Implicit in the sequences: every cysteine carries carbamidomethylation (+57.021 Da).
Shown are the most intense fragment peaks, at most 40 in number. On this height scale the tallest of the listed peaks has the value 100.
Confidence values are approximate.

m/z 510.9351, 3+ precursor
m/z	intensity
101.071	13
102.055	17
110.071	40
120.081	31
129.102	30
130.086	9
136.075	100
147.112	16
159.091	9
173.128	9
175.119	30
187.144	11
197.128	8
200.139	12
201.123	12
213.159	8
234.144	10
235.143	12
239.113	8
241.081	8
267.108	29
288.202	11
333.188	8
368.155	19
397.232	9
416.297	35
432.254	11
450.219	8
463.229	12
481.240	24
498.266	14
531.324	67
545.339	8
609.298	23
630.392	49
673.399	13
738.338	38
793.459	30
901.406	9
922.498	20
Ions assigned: 136.075 is Imm-Y, 531.324 is y4, 630.392 is y5, 110.071 is Imm-H, 738.338 is b6, 416.297 is y3, 793.459 is y6, 175.119 is y1, 267.108 is b2, 481.240 is b4, 609.298 is b5, 922.498 is y7, 368.155 is b3, 102.055 is Imm-E, 101.071 is Imm-Q, 463.229 is b4-H2O, 200.139 is y3-NH3++, 288.202 is y2, 901.406 is b7, 397.232 is y6++, 239.113 is a2
Match: HETLQEYVDKLR (high)
Modified residues: none
Formula: C67H107N19O22
Calculated monoisotopic mass: 1529.7838 Da
Mass error: -0.2 ppm
Explained intensity: 72%
Bonds covered: 10 of 11

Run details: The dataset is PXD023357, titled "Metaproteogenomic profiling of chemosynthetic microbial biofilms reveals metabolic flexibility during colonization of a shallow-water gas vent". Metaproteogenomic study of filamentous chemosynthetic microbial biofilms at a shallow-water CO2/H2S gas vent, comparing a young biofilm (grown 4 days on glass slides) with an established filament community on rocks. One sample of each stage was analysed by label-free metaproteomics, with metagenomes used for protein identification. The enzyme used for digestion was trypsin.